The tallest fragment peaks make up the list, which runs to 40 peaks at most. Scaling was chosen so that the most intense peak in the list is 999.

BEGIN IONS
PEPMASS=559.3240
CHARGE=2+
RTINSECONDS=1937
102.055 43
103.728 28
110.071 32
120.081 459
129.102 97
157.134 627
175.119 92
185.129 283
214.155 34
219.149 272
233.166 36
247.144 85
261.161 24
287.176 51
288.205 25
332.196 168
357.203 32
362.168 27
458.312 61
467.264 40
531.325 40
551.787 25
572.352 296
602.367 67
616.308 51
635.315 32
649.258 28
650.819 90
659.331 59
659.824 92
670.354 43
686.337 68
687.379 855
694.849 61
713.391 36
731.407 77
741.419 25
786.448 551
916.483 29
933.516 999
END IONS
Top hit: AIFVDNGLLR, probability 0.99
PTMs: none | Chemical formula: C51H84N14O14 | Monoisotopic mass: 1116.6291 Da | Error: +3.8 ppm | Backbone bonds with an ion: 7 of 9 | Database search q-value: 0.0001 | Source protein: GMP synthase (glutamine-hydrolyzing) (Amuc_0738, B2UQ39) | Neutral mass: 1116.633 Da
Peak assignments:
mz,ion
120.081,Imm-F
157.134,a2
175.119,y1
185.129,b2
219.149,int FV-CO
233.166,int IF-CO
247.144,int FV
261.161,int IF
288.205,y2
332.196,b3
458.312,y4
467.264,y8^2+
572.352,y5
670.354,y6-NH3
687.379,y6
786.448,y7
916.483,y8-NH3
933.516,y8

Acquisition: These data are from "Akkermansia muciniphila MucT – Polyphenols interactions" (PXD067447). Derived from Akkermansia muciniphila ATCC BAA-835. Recorded for this sample: strain: MucT (ATCC BAA-835); material: cells; medium: basal medium; treatment: vehicle control; time: 21 h. Digested with trypsin. Run on Orbitrap Exploris 480, fragmented with HCD.